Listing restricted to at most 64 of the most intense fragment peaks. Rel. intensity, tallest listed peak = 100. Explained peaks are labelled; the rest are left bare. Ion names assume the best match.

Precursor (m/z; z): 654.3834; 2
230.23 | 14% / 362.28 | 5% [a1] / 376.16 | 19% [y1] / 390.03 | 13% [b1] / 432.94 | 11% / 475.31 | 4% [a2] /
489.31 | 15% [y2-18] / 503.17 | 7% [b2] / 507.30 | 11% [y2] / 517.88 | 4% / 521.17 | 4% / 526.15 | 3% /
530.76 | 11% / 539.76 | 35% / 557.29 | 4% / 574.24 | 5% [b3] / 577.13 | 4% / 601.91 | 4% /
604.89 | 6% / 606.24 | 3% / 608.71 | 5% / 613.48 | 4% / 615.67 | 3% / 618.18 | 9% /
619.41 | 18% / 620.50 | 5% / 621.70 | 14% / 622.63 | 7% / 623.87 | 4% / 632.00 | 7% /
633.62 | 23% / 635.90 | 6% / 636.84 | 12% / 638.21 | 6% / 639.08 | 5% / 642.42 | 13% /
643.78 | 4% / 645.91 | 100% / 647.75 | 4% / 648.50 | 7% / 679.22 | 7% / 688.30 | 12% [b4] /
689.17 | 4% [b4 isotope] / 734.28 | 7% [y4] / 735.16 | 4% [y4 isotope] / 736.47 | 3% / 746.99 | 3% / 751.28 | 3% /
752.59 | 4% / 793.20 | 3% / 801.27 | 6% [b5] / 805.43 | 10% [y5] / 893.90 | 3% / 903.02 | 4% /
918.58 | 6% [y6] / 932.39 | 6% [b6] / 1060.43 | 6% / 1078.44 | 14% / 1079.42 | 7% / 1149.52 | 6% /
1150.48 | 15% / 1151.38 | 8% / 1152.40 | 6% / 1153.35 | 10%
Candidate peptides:
- (tmt)-C(cam)IANIMK(tmt) 99%
Mods: a TMT 6/10/11-plex tag on the N-terminus, carbamidomethylation on C1 and a TMT 6/10/11-plex tag on K7; Molecular formula: C51[13C]8H104N12[15N]2O14S2; Precursor mass error: +1.2 ppm; Cleavages seen: 6 of 6; Protein's organism: Mus musculus; Neutral mass: 1306.752 Da

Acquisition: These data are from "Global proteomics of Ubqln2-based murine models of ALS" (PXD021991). The study covers Homo sapiens and Mus musculus. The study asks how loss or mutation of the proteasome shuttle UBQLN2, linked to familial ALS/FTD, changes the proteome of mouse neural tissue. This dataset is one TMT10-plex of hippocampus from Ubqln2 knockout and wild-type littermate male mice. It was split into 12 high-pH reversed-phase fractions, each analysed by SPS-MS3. Experimental condition: material: hippocampus; tmt channels: Ubqln2 knockout and wild type littermates mixed; method: TMT10-plex SPS-MS3, Orbitrap Fusion; fraction: 6. Peptides were generated by digestion with trypsin. How were the ions fragmented? By CID. Fragment masses are of low resolution, good to about 0.5 m/z.